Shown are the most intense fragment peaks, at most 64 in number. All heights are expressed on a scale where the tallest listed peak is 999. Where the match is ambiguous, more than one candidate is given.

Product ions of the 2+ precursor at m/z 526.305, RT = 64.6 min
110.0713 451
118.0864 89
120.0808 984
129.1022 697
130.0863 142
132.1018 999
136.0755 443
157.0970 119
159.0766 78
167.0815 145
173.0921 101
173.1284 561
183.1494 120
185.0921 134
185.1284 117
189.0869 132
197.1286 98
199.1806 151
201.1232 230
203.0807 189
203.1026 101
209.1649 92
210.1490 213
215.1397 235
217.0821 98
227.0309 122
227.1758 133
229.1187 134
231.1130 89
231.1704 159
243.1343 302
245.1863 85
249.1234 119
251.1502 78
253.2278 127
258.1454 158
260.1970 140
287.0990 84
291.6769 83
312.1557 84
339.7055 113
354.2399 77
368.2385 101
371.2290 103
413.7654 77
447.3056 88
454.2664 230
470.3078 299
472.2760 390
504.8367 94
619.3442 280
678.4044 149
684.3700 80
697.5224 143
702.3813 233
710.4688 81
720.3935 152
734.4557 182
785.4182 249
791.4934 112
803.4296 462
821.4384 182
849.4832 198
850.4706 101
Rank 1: KELTFTTVL [almost certain, 99%]
Modified residues: none; Protein: E3 ubiquitin-protein ligase HECTD3 (HECTD3, Q5T447); Location: 666-674; Taxon: Homo sapiens; Observed mass: 1050.595 Da
Peak annotations: y1+ = 132.1018; y2+ = 231.1704; b2+ = 258.1454; b3+ = 371.2290; b4+ = 472.2760; b5+ = 619.3442; b6+ = 720.3935; b7+ = 821.4384; b4-H2O+ = 454.2664; b6-H2O+ = 702.3813; b7-H2O+ = 803.4296; imm. F = 120.0808

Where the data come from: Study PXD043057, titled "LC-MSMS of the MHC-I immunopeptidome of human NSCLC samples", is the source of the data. The specimen is from Homo sapiens. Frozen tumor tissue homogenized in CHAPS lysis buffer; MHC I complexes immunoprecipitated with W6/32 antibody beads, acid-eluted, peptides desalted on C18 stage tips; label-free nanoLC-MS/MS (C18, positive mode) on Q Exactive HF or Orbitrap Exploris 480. Proteolytic digestion was not part of the sample preparation.